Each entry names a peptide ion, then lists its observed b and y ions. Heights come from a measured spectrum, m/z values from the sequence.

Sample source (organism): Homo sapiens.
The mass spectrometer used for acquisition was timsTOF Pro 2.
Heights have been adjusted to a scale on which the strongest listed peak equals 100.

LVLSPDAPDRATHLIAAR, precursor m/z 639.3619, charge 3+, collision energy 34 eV
326.244 22 "b3"
413.276 20 "b4"
430.277 22 "y4"
504.807 32 "y9++"
543.361 7 "y5"
610.847 32 "y11++"
646.365 58 "y12++"
680.420 17 "y6"
703.879 39 "y13++"
743.904 34 "b14++"
752.405 100 "y14++"
795.921 48 "y15++"
852.463 65 "y16++"
852.505 14 "y8"
901.997 30 "y17++"

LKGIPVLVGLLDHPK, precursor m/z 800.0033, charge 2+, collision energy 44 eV
299.208 40 "b3"
381.224 67 "y3"
412.292 26 "b4"
496.251 45 "y4"
608.413 63 "b6"
609.336 90 "y5"
722.420 29 "y6"
779.441 48 "y7"
820.565 33 "b8"
878.509 86 "y8"
990.671 14 "b10"
991.594 5 "y9"
1090.662 28 "y10"
1187.715 100 "y11"
1218.782 28 "b12"
1355.841 38 "b13"
1357.820 24 "y13"

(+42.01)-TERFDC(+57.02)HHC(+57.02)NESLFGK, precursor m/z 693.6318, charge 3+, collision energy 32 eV
351.203 93 "y3"
464.287 96 "y4"
494.701 62 "b7++"
546.251 62 "y9++"
551.319 19 "y5"
563.230 88 "b8++"
614.780 51 "y10++"
691.305 59 "b5"
694.795 40 "y11++"
764.788 65 "b11++"
794.404 43 "y7"
808.304 38 "b12++"
851.335 49 "b6"
864.846 68 "b13++"
938.380 88 "b14++"
954.435 23 "y8"
966.891 100 "b15++"
988.394 65 "b7"
1091.494 46 "y9"
1125.453 31 "b8"

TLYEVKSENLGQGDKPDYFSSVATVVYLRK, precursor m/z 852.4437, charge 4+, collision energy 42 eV
339.719 82 "y5++"
439.777 100 "y7++"
579.361 42 "y4"
589.309 63 "b10++"
678.430 55 "y5"
777.498 35 "y6"
872.967 67 "y15++"
878.546 68 "y7"
949.583 57 "y8"
1019.492 62 "b18++"
1023.039 76 "y18++"
1048.651 27 "y9"
1115.579 38 "y20++"
1177.610 45 "b10"
1180.058 69 "b21++"
1222.715 7 "y11"

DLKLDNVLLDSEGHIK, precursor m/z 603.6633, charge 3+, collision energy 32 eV
335.680 23 "y6++"
393.193 40 "y7++"
399.721 47 "b7++"
449.735 52 "y8++"
454.277 29 "y4"
456.263 30 "b8++"
506.277 28 "y9++"
570.319 32 "b10++"
583.320 35 "y5"
585.324 5 "b5"
670.346 100 "y12++"
670.352 28 "y6"
699.367 62 "b6"
785.379 80 "y7"
790.936 47 "y14++"
798.436 48 "b7"
898.463 58 "y8"
911.520 35 "b8"
1011.547 23 "y9"
1139.631 35 "b10"

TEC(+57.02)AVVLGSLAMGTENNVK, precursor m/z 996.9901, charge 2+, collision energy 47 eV
561.234 54 "b5"
603.310 36 "y5"
761.379 21 "y7"
773.386 100 "b7"
830.408 61 "b8"
892.419 30 "y8"
963.456 41 "y9"
1163.573 9 "y11"
1220.594 59 "y12"

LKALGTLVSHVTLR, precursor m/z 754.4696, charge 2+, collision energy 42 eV
242.186 54 "b2"
313.223 58 "b3"
389.251 39 "y3"
426.307 63 "b4"
483.329 65 "b5"
488.319 54 "y4"
584.377 39 "b6"
625.378 100 "y5"
697.461 69 "b7"
712.410 48 "y6"
796.529 57 "b8"
811.478 78 "y7"
883.561 39 "b9"
924.562 43 "y8"
1025.610 38 "y9"
1082.632 60 "y10"
1119.688 8 "b11"
1195.716 22 "y11"
1266.753 61 "y12"

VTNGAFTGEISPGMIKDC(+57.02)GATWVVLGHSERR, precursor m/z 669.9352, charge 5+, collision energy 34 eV
331.220 79 "y2"
371.191 63 "y6++"
477.267 60 "y8++"
526.802 32 "y9++"
590.293 57 "b6"
619.841 52 "y10++"
670.365 100 "y11++"
684.354 35 "y5"
691.341 92 "b7"
705.884 68 "y12++"
734.394 44 "y13++"
741.375 43 "y6"
748.362 68 "b8"
814.410 6 "y14++"
854.459 52 "y7"
871.923 49 "y15++"
877.405 95 "b9"
935.971 54 "y16++"
990.489 26 "b10"
992.513 51 "y17++"
1077.521 28 "b11"
1086.544 45 "y19++"
1135.070 27 "y20++"
1147.533 37 "b22++"
1178.586 55 "y21++"

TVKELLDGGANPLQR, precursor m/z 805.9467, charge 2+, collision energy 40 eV
303.178 34 "y2"
329.218 75 "b3"
416.262 69 "y3"
458.261 62 "b4"
513.314 73 "y4"
571.345 41 "b5"
627.357 48 "y5"
684.429 100 "b6"
698.394 55 "y6"
755.416 15 "y7"
799.456 61 "b7"
812.437 85 "y8"
856.477 42 "b8"
913.499 17 "b9"
927.464 71 "y9"
984.536 53 "b10"
1040.548 78 "y10"
1098.579 36 "b11"
1153.632 37 "y11"
1195.632 15 "b12"
1282.675 43 "y12"
1308.716 68 "b13"
1410.770 19 "y13"

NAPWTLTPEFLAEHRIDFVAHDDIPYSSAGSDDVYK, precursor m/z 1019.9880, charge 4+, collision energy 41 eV
409.245 50 "y3"
644.788 100 "y12++"
726.330 53 "y6"
783.352 30 "y7"
784.399 40 "b7"
941.421 7 "y9"
1223.619 84 "b21++"
1288.569 15 "y12"

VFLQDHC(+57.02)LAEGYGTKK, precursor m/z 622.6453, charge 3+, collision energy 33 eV
433.277 33 "y4"
596.340 60 "y5"
632.311 63 "y11++"
653.362 52 "y6"
689.825 78 "y12++"
740.373 40 "b6"
745.840 82 "b13++"
753.854 61 "y13++"
782.404 58 "y7"
810.396 85 "y14++"
853.441 56 "y8"
883.930 57 "y15++"
900.403 100 "b7"
966.525 75 "y9"
1084.524 34 "b9"
1126.556 38 "y10"
1213.567 51 "b10"
1378.642 20 "y12"

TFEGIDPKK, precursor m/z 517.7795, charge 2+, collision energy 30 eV
249.123 28 "b2"
275.208 47 "y2"
372.261 90 "y3"
378.166 17 "b3"
435.187 18 "b4"
487.287 31 "y4"
600.372 35 "y5"
657.393 80 "y6"
663.298 34 "b6"
786.436 100 "y7"
933.504 8 "y8"

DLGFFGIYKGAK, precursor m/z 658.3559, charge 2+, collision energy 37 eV
275.171 42 "y3"
286.140 46 "b3"
403.266 30 "y4"
433.208 26 "b4"
566.330 26 "y5"
637.298 12 "b6"
679.414 45 "y6"
736.435 52 "y7"
883.504 100 "y8"
913.445 29 "b8"
1030.572 46 "y9"
1087.594 49 "y10"